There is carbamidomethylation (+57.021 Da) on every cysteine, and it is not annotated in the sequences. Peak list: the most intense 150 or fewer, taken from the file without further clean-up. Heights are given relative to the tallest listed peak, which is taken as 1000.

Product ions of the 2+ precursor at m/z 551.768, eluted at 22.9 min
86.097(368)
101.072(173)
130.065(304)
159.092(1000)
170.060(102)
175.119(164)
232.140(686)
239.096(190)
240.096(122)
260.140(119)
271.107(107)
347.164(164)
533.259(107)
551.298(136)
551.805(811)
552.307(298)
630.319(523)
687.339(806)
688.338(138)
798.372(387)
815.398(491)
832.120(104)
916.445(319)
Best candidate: WTQGPSVDGR - 99%
Modified residues: none | Chemical formula: C47H71N15O16 | Monoisotopic mass: 1101.5203 Da | Intensity explained: 67% | Order taken from the database: S6-V7
Peaks accounted for: 159.092 is Imm-W, 687.339 is y7, 232.140 is y2, 630.319 is y6, 815.398 is y8, 798.372 is y8-NH3, 916.445 is y9, 101.072 is Imm-Q, 175.119 is y1, 347.164 is y3, 688.338 is y7 M+1, 260.140 is a2, 533.259 is y5

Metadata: Sample conditions: organism: biofilm bacterial community (Sphingomonas, Caulobacter, Acidovorax); material: biofilm scraped from pool wall; setting: storage pool for radioactive materials in a nuclear facility. The proteins underwent trypsin digestion. Instrument = Q Exactive HF.